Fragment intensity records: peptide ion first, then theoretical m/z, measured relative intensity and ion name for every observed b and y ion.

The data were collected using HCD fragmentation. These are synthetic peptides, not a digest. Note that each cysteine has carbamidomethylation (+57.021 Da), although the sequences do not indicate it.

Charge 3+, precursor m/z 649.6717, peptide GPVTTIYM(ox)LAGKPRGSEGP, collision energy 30
[116.071, 50] y1,[155.081, 620] b2,[173.092, 40] y2,[254.150, 220] b3,[355.198, 100] b4,[442.733, 10] y9++,
[456.245, 30] b5,[478.251, 20] y10++,[534.793, 10] y11++,[608.311, 80] y12++,[689.843, 280] y13++,[699.342, 230] y7,
[746.385, 250] y14++,[796.909, 430] y15++,[827.437, 40] y8,[847.433, 1000] y16++,[879.428, 20] b8,[884.458, 200] y9,
[887.961, 40] b17++,[896.967, 280] y17++,[916.472, 20] b18++,[955.496, 130] y10,[1068.580, 70] y11,[1215.615, 20] y12,
[1378.678, 20] y13

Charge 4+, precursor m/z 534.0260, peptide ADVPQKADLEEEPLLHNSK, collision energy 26
[147.113, 20] y1,[187.071, 90] b2,[286.140, 80] b3,[348.188, 10] y3,[404.737, 180] y7++,[469.259, 10] y8++,
[469.751, 10] b9++,[485.247, 50] y4,[598.301, 10] y10++,[598.331, 50] y5,[598.793, 20] b11++,[616.655, 1000] y16+++,
[639.346, 20] b6,[649.678, 120] y17+++,[654.843, 30] y11++,[688.020, 40] y18+++,[711.415, 10] y6,[712.357, 10] y12++,
[747.875, 30] y13++,[808.468, 130] y7,[811.923, 50] y14++,[825.410, 20] b8,[875.952, 10] y15++,[924.479, 10] y16++,
[937.510, 10] y8,[938.494, 10] b9

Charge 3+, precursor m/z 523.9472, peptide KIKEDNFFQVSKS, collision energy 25
[106.050, 167] y1,[234.145, 167] y2,[242.186, 83] b2,[321.177, 333] y3,[348.190, 250] y6++,[420.245, 583] y4,
[421.724, 83] y7++,[438.235, 250] b7++,[511.769, 417] b8++,[548.304, 1000] y5,[575.798, 333] b9++,[625.332, 250] b10++,
[664.828, 167] y11++,[668.848, 333] b11++,[695.372, 667] y6,[721.370, 333] y12++,[728.394, 83] b6,[732.896, 167] b12++,
[875.462, 250] b7

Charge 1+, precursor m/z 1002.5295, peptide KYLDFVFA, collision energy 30
[237.123, 90] y2,[292.166, 140] b2,[405.250, 390] b3,[520.277, 630] b4,[667.345, 580] b5,[766.413, 1000] b6,
[913.482, 310] b7

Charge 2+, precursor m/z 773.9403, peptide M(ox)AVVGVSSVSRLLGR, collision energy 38
[175.119, 986] y1,[219.080, 811] b2,[232.140, 176] y2,[318.148, 1000] b3,[345.224, 122] y3,[400.759, 81] y7++,
[444.275, 149] y8++,[458.309, 162] y4,[474.238, 95] b5,[537.325, 122] y10++,[565.836, 243] y11++,[615.370, 338] y12++,
[664.904, 446] y13++,[700.423, 743] y14++,[887.542, 162] y8,[974.574, 581] y9,[1073.643, 297] y10,[1130.664, 432] y11,
[1229.732, 243] y12

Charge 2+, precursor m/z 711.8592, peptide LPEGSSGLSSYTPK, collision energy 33
[147.113, 80] y1,[211.144, 190] b2,[244.166, 720] y2,[340.187, 90] b3,[345.213, 150] y3,[397.208, 40] b4,
[484.240, 20] b5,[508.277, 30] y4,[595.309, 80] y5,[628.294, 60] b7,[655.317, 1000] y13++,[682.341, 180] y6,
[741.378, 20] b8,[795.425, 40] y7,[852.446, 140] y8,[915.442, 20] b10,[939.478, 150] y9,[1026.510, 110] y10,
[1078.505, 10] b11,[1083.532, 430] y11,[1179.553, 20] b12,[1212.574, 330] y12,[1309.627, 60] y13

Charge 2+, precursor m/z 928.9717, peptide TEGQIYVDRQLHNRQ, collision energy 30
[231.098, 130] b2,[303.178, 50] y2,[416.178, 170] b4,[417.220, 60] y3,[476.265, 1000] y7++,[529.262, 120] b5,
[554.279, 120] y4,[667.363, 70] y5,[692.325, 50] b6,[777.887, 80] b13++,[795.422, 90] y6,[813.927, 690] y13++,
[855.937, 410] b14++,[951.523, 220] y7